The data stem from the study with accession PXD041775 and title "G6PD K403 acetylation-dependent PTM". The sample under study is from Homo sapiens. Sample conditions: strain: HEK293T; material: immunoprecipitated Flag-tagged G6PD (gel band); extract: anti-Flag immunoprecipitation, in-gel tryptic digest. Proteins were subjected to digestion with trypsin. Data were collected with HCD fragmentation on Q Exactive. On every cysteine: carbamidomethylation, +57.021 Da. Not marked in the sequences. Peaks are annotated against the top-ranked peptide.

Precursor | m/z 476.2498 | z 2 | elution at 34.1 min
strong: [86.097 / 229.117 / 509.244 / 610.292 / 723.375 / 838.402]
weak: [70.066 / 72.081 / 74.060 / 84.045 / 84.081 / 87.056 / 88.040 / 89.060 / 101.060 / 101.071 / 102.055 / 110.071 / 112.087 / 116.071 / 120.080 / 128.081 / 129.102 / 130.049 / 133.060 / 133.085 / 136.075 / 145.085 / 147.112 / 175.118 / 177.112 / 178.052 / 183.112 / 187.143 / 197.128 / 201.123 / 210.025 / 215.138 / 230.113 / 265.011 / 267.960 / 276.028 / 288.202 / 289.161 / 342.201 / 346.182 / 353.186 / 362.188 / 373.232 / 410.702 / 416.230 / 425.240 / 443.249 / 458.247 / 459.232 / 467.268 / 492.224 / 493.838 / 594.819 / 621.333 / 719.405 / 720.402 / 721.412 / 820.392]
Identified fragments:
86.097 imm. L/I
610.292 y5+
509.244 y4+
723.375 y6+
229.117 b2+
838.402 y7+
201.123 a2+
175.118 y1+
346.182 y3+
74.060 imm. T
215.138 int. LT
187.143 int. LT-CO
136.075 imm. Y
112.087 imm. R-NH3
342.201 b3+
87.056 imm. N
425.240 b4-H2O+
820.392 y7-H2O+
197.128 int. LT-H2O
289.161 y2+
353.186 y6-H2O++
362.188 y6++
410.702 y7-H2O++
443.249 b4+
88.040 imm. D
Best match: LDLTYGNR - very high, 99%
Modified residues: none
Formula: C41H66N12O14
Intensity explained: 70%
Cleavages seen: 7 of 7
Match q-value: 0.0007
From protein: Glucose-6-phosphate 1-dehydrogenase (G6PD, P11413)
Location: 420-427
Precursor neutral mass: 950.485 Da
Cleavage: one end was not made by the enzyme